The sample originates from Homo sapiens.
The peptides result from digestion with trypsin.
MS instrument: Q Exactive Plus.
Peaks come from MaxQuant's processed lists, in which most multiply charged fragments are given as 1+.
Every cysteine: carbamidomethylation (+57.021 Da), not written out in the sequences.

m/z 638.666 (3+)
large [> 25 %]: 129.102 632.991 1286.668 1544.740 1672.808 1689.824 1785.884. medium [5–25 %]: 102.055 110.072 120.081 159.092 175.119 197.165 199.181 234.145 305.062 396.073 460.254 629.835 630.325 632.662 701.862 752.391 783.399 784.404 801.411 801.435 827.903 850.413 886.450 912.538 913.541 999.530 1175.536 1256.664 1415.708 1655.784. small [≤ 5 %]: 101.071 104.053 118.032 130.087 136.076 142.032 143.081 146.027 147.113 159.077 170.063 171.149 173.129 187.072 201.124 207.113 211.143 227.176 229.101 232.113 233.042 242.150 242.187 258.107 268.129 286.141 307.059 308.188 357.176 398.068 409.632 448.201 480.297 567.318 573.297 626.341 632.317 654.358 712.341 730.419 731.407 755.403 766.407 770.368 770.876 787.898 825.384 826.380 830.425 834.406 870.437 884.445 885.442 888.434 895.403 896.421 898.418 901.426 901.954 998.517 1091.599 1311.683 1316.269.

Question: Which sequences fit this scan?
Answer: KLQEEGWLEGELNGRR [near certain]

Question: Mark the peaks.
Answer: Imm-Q = 101.071; Imm-E = 102.055; internal-EG-CO = 159.077; Imm-W = 159.092; y(1) = 175.119; internal-EG = 187.072; internal-LQ = 242.150; b(2) = 242.187; internal-QE = 258.107; y(5)(2+) = 308.188; internal-ELN = 357.176; precursor-H2O(3+) = 632.662; precursor-NH3(3+) = 632.991; y(7)-NH3 = 784.404; y(7) = 801.435; y(14)-H2O(2+) = 827.903; b(15)(2+) = 870.437; y(15)-H2O(2+) = 884.445; y(11) = 1286.668; y(12) = 1415.708; y(13) = 1544.740; y(14)-NH3 = 1655.784; y(14) = 1672.808; y(15) = 1785.884